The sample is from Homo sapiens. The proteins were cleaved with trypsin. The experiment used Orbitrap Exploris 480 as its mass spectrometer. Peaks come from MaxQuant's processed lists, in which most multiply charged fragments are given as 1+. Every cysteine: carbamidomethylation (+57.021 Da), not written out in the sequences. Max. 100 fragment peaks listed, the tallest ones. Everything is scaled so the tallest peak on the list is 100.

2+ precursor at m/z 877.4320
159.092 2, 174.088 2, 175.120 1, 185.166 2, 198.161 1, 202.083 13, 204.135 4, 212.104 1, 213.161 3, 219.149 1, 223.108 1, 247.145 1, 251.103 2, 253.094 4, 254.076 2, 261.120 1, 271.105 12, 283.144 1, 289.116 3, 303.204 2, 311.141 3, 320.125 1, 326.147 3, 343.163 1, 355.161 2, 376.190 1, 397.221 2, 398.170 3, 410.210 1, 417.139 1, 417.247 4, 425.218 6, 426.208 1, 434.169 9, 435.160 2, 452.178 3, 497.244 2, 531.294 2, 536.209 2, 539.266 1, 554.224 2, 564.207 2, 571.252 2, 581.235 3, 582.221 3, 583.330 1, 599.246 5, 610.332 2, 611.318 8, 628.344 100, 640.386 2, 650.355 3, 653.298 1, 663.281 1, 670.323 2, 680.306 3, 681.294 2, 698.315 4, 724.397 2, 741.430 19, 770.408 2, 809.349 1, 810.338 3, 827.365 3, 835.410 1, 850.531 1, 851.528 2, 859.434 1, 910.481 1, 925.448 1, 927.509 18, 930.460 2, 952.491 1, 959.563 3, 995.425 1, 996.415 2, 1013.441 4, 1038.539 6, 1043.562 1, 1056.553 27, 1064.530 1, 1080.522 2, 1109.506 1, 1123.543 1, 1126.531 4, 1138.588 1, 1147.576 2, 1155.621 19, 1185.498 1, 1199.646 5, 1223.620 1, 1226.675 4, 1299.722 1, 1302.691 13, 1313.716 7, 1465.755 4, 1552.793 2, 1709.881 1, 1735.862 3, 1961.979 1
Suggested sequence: no reliable match